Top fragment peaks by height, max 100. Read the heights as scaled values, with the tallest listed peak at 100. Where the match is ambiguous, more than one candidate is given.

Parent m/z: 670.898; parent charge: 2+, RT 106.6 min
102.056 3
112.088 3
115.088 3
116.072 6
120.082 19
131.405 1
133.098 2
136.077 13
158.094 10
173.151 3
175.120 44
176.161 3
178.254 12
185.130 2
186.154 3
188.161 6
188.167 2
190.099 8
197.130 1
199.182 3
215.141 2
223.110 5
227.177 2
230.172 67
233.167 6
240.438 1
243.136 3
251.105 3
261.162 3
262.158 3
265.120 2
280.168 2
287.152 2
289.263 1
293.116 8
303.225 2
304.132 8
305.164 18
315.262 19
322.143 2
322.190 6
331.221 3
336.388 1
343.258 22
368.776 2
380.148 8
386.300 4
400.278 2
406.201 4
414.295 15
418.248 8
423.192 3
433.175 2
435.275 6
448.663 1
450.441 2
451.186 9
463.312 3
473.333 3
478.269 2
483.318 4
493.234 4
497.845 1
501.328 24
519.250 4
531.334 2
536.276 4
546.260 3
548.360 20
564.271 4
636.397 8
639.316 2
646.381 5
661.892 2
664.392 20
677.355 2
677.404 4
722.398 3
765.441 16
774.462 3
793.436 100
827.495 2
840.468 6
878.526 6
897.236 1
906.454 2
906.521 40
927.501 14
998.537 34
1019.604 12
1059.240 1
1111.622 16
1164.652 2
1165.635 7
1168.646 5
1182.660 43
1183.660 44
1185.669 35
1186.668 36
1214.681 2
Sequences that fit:
  [TMT6plex]-LASYEILFR	0.99
PTMs: a TMT 6/10/11-plex tag on the N-terminus | Formula: C61[13C]4H102N13[15N]O16 | Theoretical neutral mass: 1339.7703 Da | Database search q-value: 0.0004 | Species: Desulfitobacterium hafniense | Residues the ladder does not order: none
Annotated peaks: {"175.12": "y1 +R", "322.19": "y2 +F", "435.28": "y3 +L", "548.36": "y4 +I", "677.40": "y5 +E", "840.47": "y6 +Y", "927.50": "y7 +S", "998.54": "y8 +A", "343.26": "b1 +[TMT6plex]-L", "414.30": "b2 +A", "501.33": "b3 +S", "664.39": "b4 +Y", "793.44": "b5 +E", "906.52": "b6 +I", "1019.60": "b7 +L", "158.09": "y1-NH3", "305.16": "y2-NH3", "418.25": "y3-NH3", "531.33": "y4-NH3", "483.32": "b3-H2O", "646.38": "b4-H2O", "315.26": "a1", "386.30": "a2", "473.33": "a3", "636.40": "a4", "765.44": "a5", "878.53": "a6", "661.89": "p-H2O²⁺", "199.18": "internal-IL-CO", "215.14": "internal-EI-CO", "223.11": "internal-SY-CO", "227.18": "internal-IL", "233.17": "internal-LF-CO", "243.14": "internal-EI", "251.11": "internal-SY", "261.16": "internal-LF", "265.12": "internal-YE-CO", "293.12": "internal-YE", "304.13": "internal-ASY-H2O", "322.14": "internal-ASY", "380.15": "internal-SYE", "406.20": "internal-YEI", "451.19": "internal-ASYE", "493.23": "internal-SYEI", "102.06": "imm(E)", "112.09": "imm(R-NH3)", "120.08": "imm(F)", "136.08": "imm(Y)", "230.17": "whole tag"}

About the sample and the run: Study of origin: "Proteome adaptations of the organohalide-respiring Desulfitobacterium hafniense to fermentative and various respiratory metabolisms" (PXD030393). The origin of the sample is Desulfitobacterium hafniense DCB-2. Conditions of this sample: strain: DCB-2; material: cells; extract: OFF-Gel peptide fraction; fraction: 06. The protein sample was treated with trypsin for digestion. Which instrument and fragmentation? Orbitrap Fusion Lumos and HCD.